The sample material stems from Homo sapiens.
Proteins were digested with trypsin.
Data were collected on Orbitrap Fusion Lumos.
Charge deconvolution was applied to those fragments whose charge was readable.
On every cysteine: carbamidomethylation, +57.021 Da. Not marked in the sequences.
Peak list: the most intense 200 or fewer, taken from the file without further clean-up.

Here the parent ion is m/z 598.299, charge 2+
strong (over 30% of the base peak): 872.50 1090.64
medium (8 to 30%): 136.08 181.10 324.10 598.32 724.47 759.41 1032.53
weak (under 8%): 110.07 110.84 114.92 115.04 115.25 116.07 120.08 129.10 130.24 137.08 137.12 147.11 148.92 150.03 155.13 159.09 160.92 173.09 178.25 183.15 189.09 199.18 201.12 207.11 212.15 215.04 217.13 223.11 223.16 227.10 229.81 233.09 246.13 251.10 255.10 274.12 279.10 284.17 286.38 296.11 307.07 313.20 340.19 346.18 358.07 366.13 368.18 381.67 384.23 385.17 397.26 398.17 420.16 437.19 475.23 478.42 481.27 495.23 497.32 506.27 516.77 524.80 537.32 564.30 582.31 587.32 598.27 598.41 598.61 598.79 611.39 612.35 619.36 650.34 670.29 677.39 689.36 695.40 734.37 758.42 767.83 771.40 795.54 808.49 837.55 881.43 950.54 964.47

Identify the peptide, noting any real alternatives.
YCIFDLATGK(+8.01) - very strong, 99%

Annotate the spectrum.
120.08,immonium F
136.08,immonium Y
137.08,immonium Y M+1
137.12,y1-H2O
155.13,y1
212.15,y2
296.11,a2
313.20,y3
324.10,b2
384.23,y4
437.19,b3
497.32,y5
516.77,y9 2+
612.35,y6
759.41,y7
872.50,y8
1032.53,y9

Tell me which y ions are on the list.
y1, y2, y3, y4, y5, y6, y7, y8 and y9.

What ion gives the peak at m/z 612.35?
The peak at m/z 612.35 belongs to y6, i.e. the last 6 residues (DLATGK), charge 1+.